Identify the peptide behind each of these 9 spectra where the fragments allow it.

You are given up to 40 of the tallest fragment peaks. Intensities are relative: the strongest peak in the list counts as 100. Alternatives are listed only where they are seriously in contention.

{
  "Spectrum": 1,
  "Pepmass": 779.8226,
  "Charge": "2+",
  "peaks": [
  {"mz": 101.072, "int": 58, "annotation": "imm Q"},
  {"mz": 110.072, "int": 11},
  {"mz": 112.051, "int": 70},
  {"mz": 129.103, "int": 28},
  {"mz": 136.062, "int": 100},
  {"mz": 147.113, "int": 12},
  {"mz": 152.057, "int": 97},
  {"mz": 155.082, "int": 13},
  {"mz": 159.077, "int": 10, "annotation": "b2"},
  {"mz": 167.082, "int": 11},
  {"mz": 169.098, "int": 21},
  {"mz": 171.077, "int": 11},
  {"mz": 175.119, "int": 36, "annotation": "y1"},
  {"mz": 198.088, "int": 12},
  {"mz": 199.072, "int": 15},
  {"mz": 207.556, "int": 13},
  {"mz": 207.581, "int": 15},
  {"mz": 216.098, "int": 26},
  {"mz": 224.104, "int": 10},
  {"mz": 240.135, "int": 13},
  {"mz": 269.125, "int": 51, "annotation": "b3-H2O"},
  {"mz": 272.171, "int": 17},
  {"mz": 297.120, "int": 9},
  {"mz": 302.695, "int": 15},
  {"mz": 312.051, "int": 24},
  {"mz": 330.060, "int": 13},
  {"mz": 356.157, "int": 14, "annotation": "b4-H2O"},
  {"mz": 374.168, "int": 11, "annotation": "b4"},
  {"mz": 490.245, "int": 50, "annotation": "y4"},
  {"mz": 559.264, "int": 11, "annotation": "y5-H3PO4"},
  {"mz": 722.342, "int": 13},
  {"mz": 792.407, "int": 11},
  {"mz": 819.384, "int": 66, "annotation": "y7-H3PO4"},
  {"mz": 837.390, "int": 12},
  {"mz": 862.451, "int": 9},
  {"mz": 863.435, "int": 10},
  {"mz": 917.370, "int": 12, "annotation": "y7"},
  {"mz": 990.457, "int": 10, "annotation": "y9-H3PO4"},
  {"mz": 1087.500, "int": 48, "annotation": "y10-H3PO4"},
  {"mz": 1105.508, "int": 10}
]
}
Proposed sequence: ASQSPGNPYS[+79.9663]PSMR (0.98)

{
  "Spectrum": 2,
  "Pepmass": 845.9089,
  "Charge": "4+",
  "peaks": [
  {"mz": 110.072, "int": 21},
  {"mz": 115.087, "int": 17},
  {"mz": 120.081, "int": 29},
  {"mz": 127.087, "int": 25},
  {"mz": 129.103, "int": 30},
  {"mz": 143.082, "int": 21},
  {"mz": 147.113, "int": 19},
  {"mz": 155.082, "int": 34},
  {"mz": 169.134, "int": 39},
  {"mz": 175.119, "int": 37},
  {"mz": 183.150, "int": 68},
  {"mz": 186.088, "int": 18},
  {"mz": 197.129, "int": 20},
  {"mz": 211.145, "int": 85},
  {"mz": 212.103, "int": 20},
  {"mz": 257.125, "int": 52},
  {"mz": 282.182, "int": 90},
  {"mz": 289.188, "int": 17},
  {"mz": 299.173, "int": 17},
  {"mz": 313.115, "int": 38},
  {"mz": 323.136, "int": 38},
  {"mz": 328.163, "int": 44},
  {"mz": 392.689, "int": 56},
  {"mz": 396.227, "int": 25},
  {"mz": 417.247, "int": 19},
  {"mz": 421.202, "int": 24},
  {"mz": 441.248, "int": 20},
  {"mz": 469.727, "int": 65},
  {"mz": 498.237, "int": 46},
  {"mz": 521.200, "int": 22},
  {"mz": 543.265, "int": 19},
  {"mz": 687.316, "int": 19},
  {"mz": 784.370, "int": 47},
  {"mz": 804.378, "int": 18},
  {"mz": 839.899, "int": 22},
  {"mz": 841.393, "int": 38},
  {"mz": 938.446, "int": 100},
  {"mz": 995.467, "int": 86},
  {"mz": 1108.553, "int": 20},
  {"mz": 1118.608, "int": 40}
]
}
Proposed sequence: no peptide assigned

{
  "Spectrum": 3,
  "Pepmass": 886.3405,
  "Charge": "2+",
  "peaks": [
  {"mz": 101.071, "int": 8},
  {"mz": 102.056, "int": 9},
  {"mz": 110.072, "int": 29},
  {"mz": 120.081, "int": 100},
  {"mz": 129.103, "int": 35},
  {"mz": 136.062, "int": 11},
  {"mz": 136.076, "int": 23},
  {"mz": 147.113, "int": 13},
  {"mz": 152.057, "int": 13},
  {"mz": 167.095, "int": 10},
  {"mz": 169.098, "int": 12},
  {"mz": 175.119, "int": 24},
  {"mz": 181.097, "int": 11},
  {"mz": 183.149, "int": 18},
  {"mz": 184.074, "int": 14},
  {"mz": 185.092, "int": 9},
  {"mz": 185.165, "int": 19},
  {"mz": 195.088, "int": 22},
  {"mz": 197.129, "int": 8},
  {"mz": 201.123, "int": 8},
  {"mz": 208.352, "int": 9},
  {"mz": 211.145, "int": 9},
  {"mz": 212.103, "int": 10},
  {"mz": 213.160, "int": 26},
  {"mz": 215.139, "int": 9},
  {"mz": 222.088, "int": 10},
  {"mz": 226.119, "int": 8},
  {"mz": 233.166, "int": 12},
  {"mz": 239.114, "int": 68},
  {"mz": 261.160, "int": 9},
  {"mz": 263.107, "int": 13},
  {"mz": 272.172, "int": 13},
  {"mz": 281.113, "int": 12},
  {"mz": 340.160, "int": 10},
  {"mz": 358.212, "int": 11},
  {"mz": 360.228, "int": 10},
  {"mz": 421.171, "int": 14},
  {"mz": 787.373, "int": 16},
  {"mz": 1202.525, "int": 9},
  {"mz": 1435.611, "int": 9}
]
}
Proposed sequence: unassigned

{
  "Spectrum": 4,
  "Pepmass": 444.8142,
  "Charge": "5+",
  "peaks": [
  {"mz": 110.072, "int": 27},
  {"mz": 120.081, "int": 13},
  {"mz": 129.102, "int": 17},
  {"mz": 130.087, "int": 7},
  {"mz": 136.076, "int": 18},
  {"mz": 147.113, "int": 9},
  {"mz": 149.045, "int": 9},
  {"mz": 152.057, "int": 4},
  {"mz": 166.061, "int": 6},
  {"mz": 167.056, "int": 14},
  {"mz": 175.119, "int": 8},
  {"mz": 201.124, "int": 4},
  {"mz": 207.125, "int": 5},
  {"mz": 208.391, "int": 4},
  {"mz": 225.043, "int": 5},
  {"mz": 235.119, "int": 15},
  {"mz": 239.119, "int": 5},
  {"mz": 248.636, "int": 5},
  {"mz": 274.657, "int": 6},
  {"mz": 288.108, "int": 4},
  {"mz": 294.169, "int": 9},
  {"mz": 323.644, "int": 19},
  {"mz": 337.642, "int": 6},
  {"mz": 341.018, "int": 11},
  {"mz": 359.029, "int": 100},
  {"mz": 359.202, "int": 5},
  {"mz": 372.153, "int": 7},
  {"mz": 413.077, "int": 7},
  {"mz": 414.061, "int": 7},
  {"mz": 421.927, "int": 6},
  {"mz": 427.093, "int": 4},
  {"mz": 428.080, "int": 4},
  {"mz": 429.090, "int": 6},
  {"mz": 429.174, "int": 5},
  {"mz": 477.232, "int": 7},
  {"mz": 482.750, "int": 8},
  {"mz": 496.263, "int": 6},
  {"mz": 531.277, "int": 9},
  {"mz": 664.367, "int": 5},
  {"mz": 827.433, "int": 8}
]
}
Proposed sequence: not identified

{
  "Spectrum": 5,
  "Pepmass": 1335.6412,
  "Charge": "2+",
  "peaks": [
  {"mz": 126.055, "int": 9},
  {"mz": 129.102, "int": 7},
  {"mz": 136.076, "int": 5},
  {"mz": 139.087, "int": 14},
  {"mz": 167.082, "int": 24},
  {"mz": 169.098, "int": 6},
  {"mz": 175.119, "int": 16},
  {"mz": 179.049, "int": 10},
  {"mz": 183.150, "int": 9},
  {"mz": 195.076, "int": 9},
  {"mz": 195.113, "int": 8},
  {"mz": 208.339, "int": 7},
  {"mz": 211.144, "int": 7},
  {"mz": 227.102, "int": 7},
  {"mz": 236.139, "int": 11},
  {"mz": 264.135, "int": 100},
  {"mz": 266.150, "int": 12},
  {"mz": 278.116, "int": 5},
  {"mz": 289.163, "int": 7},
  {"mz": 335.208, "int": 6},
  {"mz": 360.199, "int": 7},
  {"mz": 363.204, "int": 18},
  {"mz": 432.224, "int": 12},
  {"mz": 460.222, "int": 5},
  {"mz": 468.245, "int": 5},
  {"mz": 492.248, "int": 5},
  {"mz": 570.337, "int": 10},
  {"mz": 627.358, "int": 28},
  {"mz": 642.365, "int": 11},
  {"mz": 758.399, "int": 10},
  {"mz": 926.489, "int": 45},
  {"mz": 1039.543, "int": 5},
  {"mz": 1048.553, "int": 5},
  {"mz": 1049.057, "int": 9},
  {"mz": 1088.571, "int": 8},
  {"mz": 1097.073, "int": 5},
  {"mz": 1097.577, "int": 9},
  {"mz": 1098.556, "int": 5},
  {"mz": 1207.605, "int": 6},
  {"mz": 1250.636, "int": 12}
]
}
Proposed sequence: no peptide assigned

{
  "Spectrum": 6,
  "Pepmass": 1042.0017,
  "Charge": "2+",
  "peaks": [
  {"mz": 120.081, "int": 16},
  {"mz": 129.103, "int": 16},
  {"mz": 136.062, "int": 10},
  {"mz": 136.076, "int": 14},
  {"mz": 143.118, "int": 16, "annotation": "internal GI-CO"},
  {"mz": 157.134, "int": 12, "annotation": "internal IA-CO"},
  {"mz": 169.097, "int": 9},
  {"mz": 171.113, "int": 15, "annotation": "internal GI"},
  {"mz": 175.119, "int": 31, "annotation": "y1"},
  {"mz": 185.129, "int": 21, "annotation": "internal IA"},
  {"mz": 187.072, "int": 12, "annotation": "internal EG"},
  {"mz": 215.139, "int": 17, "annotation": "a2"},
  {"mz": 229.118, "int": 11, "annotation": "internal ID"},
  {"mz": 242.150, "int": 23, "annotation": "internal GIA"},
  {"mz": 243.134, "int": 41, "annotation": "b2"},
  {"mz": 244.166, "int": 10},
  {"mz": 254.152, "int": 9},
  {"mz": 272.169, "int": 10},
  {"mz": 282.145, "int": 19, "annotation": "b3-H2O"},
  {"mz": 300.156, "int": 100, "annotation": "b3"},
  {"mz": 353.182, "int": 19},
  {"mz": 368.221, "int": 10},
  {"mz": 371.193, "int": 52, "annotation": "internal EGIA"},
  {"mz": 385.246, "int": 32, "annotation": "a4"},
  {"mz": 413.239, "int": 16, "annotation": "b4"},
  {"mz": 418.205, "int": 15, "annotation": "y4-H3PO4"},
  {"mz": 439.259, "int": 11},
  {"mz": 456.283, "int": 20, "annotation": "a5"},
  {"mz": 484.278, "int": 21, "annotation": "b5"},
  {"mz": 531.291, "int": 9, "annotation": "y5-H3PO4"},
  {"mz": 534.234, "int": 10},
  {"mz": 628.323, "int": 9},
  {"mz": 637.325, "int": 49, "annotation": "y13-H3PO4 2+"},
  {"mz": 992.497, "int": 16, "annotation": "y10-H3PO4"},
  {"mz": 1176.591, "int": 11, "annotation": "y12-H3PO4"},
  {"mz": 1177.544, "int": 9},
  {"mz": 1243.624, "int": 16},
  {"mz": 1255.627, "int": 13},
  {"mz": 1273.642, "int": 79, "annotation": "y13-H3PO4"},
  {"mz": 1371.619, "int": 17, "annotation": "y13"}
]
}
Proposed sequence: IEGIAIDPPSSSSSLLSSS[+79.9663]R (0.40); else IEGIAIDPPSSSSSLLS[+79.9663]SSR (0.30); else IEGIAIDPPSSSSSLLSS[+79.9663]SR (0.30)
The peaks do not settle the modification site.

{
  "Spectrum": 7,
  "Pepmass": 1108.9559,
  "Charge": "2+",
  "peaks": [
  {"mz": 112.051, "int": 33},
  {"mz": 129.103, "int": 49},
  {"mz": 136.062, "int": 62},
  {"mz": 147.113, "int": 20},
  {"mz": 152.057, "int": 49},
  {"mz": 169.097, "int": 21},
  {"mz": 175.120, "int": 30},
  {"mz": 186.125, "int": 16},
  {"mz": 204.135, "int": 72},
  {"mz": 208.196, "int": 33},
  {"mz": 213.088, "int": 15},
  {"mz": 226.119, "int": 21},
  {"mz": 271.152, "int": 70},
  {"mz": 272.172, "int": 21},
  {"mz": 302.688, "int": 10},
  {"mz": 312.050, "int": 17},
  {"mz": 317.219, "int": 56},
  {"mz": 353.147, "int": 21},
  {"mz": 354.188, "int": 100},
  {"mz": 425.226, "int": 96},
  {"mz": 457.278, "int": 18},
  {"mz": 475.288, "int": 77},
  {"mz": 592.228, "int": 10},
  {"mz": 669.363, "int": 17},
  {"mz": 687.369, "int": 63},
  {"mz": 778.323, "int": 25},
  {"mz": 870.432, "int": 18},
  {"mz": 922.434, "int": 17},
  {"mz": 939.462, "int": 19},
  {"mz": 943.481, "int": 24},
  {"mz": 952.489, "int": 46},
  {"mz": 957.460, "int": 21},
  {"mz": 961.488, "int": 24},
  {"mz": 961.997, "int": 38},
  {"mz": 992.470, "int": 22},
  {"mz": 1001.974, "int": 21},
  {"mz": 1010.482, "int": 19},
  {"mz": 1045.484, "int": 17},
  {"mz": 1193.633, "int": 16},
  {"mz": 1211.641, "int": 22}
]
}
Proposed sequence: no peptide assigned

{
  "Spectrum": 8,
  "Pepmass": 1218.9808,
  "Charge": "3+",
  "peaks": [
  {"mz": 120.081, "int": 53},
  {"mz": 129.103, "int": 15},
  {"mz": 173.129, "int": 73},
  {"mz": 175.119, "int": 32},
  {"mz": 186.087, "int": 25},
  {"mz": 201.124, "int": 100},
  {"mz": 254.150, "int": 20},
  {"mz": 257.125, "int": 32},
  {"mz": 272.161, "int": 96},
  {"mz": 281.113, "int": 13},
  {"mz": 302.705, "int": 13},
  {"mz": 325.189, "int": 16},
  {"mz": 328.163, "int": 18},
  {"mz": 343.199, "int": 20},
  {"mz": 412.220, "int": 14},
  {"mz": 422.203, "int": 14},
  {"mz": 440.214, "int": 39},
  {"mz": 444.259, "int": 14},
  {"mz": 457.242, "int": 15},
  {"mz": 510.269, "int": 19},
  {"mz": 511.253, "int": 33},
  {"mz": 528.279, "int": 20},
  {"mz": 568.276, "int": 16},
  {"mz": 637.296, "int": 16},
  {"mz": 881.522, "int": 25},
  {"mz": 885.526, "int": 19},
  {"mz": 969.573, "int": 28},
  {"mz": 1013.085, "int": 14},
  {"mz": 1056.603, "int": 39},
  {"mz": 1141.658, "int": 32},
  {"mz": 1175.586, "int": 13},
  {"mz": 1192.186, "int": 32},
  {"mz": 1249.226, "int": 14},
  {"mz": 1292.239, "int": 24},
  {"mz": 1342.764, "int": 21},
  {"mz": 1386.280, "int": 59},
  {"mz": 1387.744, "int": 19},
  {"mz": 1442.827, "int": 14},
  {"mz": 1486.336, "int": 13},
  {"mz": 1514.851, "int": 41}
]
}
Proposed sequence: unknown

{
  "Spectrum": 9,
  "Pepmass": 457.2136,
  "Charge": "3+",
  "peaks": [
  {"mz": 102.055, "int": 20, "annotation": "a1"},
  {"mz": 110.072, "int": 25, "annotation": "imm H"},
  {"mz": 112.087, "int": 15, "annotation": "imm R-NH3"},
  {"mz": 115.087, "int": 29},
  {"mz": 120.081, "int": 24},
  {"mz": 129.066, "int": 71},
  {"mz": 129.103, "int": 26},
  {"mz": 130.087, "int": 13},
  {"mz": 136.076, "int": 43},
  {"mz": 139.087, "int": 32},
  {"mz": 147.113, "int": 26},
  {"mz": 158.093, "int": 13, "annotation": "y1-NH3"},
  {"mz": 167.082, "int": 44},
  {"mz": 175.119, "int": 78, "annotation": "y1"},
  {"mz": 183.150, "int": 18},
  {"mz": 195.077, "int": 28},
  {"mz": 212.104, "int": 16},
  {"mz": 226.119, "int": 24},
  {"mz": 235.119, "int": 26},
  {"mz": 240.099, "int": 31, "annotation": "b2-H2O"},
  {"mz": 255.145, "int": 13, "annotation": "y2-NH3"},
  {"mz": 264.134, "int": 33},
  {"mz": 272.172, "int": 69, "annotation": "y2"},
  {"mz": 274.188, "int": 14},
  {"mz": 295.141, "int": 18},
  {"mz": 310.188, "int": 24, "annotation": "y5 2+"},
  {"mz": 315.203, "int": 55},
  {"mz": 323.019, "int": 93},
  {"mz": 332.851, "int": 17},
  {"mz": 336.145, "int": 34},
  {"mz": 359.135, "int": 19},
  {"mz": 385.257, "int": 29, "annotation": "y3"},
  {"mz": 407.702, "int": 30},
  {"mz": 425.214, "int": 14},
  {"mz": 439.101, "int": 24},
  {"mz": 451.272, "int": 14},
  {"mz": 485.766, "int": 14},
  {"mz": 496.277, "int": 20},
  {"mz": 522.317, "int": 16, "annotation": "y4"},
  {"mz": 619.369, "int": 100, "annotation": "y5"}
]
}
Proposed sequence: EQTS[+79.9663]PQPHIPR (0.85); else EQT[+79.9663]SPQPHIPR (0.10)
The peaks do not settle the modification site.

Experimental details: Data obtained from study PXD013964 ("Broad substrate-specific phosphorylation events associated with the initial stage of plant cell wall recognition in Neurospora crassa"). Sample origin: Neurospora crassa. Data were collected on Q Exactive.